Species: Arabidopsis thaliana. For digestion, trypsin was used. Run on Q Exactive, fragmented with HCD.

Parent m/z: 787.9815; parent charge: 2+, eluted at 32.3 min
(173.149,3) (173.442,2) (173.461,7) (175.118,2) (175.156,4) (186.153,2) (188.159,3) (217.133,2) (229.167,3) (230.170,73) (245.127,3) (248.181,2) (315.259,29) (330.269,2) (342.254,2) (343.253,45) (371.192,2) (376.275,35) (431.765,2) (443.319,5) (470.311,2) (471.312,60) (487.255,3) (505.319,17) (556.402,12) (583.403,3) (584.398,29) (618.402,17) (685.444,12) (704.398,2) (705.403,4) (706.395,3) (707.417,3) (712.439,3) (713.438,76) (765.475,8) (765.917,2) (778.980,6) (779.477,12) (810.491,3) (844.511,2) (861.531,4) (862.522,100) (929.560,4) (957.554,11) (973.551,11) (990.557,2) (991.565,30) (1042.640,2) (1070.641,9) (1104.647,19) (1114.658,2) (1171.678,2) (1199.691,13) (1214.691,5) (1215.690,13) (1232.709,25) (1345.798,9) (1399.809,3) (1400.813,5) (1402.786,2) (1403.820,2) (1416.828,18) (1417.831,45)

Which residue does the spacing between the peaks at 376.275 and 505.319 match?
Gap of 129.044 observed, consistent with residue mass 129.043 for glutamate (E).

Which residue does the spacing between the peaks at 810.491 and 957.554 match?
The gap amounts to 147.063; the matching residue is phenylalanine (F) at residue mass 147.068.

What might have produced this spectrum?
[TMT6plex]-IQIEPFLEK[TMT6plex]
Confidence: confident

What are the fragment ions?
y5 862.52 | b4 713.44 | intact tag 230.17 | b2 471.31 | b1 343.25 | y1 376.28 | y6 991.57 | b3 584.40 | a1 315.26 | y8 1232.71 | y7 1104.65 | y3 618.40 | y2 505.32 | y8-NH3 1215.69 | b8 1199.69 | a4 685.44 | a3 556.40 | b6 957.55 | y6-H2O 973.55 | b7 1070.64 | y4 765.48 | prec-H2O++ 778.98 | y8-H2O 1214.69 | a2 443.32 | a6 929.56 | b5 810.49 | int(IEPF) 487.26 | int(PF) 245.13 | y5-H2O 844.51 | y5++ 431.77 | int(QIE) 371.19 | int(PF-CO) 217.13

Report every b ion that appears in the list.
b1, b2, b3, b4, b5, b6, b7 and b8.

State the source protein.
Uncharacterized protein At5g03900, chloroplastic (At5g03900, Q8GW20), residues 161 to 169 (other genes whose proteins hold it: 4).

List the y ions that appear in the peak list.
y1, y2, y3, y4, y5, y6, y7 and y8.

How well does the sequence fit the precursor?
By calculation the m/z is 787.9815, which means an error of 0.0 ppm.